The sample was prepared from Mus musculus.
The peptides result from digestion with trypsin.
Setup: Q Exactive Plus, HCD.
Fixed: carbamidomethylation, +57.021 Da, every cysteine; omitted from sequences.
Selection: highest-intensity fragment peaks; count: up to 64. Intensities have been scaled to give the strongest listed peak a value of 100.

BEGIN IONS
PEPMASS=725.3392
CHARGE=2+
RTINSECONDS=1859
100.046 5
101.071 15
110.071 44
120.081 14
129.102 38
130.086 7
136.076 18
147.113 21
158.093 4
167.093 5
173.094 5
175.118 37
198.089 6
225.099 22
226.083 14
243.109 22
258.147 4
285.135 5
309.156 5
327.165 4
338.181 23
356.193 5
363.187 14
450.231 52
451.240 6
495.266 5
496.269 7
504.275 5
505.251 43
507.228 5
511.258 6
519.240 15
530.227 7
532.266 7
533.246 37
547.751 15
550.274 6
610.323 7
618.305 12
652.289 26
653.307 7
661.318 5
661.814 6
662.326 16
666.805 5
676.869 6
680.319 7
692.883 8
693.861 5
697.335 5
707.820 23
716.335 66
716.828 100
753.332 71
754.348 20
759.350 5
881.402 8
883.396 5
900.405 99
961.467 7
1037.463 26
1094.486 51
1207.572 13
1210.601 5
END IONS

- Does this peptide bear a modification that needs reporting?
  Modifications to report: none.

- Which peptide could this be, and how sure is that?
  QNLGHFTSDTSSR
Confidence in the match: 0.99
Other contenders: none found

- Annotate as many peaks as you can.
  {"y1": 175.118, "y4": 450.231, "y6": 652.289, "y7": 753.332, "y8": 900.405, "y9": 1037.463, "y9++": 519.240, "y10": 1094.486, "y10++": 547.751, "y11": 1207.572, "y12++": 661.318, "b2": 243.109, "b3": 356.193, "b5": 550.274, "b6": 697.335, "y1-NH3": 158.093, "b2-H2O": 225.099, "b2-NH3": 226.083, "b3-H2O": 338.181, "b5-H2O": 532.266, "b5-NH3": 533.246, "b6-NH3": 680.319, "a1": 101.071, "p-H2O++": 716.335, "p-NH3++": 716.828, "HF internal": 285.135, "immonium H": 110.071, "immonium F": 120.081, "y12++ isotope": 661.814}

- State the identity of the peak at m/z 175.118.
  The peak at m/z 175.118 is assigned to y1, which represents the last residue (R), charge 1+.

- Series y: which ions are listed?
  y1, y4, y6, y7, y8, y9, y10, y11 and y12.